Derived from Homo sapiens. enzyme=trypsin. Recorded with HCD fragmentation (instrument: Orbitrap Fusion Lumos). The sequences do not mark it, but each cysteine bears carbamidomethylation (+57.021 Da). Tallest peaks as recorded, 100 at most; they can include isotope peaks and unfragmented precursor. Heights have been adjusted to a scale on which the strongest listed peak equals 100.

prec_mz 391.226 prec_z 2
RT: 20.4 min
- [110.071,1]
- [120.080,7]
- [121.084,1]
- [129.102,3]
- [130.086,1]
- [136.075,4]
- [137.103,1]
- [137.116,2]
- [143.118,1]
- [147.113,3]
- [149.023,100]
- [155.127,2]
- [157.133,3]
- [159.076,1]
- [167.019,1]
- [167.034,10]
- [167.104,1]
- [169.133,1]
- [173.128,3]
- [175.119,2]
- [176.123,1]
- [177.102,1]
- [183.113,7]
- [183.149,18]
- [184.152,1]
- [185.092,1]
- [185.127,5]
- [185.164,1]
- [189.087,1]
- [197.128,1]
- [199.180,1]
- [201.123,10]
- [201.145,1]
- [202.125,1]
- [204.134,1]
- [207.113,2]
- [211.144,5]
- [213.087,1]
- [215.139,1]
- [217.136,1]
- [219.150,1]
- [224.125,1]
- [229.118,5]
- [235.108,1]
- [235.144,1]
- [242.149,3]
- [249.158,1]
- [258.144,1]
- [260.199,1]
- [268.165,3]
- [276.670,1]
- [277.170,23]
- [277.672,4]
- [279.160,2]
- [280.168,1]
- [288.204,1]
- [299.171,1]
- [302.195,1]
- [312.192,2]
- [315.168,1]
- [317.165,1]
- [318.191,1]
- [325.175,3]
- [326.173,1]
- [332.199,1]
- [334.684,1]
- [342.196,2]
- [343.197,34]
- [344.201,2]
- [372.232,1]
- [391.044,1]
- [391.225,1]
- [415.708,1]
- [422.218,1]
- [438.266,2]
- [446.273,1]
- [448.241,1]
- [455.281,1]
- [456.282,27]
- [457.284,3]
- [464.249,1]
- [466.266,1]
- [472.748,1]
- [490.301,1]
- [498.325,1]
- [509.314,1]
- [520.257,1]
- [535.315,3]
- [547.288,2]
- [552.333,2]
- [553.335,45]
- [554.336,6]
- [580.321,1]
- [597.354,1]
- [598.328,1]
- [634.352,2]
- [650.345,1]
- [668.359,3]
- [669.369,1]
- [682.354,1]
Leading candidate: LDPITGR[+10.0083]
P(correct): 0.99
Molecular formula: C27[13C]6H58N6[15N]4O11
Calculated monoisotopic mass: 780.4369 Da
Intensity explained: 51%
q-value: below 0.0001
Precursor neutral mass: 780.437 Da
Order not shown by the fragments: none
Interpreted peaks: 159.076 -> internal TG; 183.149 -> internal PI-CO; 184.152 -> internal PI-CO isotope; 185.092 -> internal DP-CO; 185.127 -> y1; 197.128 -> internal IT-H2O; 201.123 -> a2; 202.125 -> a2 isotope; 211.144 -> internal PI; 213.087 -> internal DP; 215.139 -> internal IT; 229.118 -> b2; 242.149 -> y2; 268.165 -> y5-H2O++; 277.170 -> y5++; 277.672 -> y5++ isotope; 312.192 -> internal PIT; 326.173 -> b3; 334.684 -> y6++; 343.197 -> y3; 344.201 -> y3 isotope; 391.225 -> parent++; 438.266 -> y4-H2O; 456.282 -> y4; 457.284 -> y4 isotope; 553.335 -> y5; 554.336 -> y5 isotope; 650.345 -> y6-H2O; 668.359 -> y6; 669.369 -> y6 isotope